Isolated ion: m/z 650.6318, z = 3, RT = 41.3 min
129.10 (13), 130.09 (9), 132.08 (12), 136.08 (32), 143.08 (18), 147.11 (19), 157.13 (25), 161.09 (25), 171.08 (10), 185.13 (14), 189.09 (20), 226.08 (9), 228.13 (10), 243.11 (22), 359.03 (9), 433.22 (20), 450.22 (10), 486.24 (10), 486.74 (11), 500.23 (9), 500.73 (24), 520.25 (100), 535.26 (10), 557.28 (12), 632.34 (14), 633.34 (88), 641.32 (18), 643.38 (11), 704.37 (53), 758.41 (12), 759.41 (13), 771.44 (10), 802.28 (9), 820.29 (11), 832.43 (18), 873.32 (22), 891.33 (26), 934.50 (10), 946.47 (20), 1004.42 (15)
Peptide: GDGSTDDTAAINQAISSGNR (probable)
Elemental formula: C75H124N26O35; Monoisotopic mass: 1948.8722 Da; Precursor error: +0.7 ppm; Backbone bonds with an ion: 8 of 19; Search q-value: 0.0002; From protein: DNA, SC011 (AO090011000362, Q2U0N8); Species: Aspergillus oryzae; Stretches of unproven order: G1-A9, S17-R20
Ion assignments:
- y4, 433.22
- y5, 520.25
- y6, 633.34
- y7, 704.37
- y8, 832.43
- y9, 946.47
- b9, 820.29
- b10, 891.33
- b11, 1004.42
- y11-NH3²⁺, 557.28
- b9-H2O, 802.28
- b10-H2O, 873.32
- int(AA), 143.08
- int(AI-CO), 157.13
- int(ST-CO), 161.09
- int(ST-H2O), 171.08
- int(AI), 185.13
- int(ST), 189.09
- int(IN), 228.13
- int(NQ), 243.11

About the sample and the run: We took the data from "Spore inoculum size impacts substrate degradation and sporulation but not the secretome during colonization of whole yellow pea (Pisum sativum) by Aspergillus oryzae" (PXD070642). Species listed for the study: Lathyrus oleraceus and Aspergillus oryzae RIB40. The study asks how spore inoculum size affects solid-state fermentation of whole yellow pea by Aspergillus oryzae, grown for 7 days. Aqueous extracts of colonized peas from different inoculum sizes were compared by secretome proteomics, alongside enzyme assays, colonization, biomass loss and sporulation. Experimental condition: material: aqueous extract of colonized pea; time: 7 days; medium: whole yellow pea (solid-state fermentation). Enzyme used for proteolysis: trypsin. Measurements were performed with Orbitrap Exploris 480 as the instrument.